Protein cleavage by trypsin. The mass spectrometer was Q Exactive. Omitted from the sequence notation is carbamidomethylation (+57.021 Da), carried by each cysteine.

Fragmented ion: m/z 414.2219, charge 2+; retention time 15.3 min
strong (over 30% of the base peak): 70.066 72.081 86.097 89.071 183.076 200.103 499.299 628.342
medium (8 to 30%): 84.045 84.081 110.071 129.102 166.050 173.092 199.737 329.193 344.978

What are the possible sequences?
AQEGLRPG
Confidence: 99%
Not ruled out: n/a

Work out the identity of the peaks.
mz,ion
70.066,P immonium
84.045,E-H2O immonium
86.097,L/I immonium
173.092,y2
183.076,b2-NH3
200.103,b2
329.193,y3
499.299,y5
628.342,y6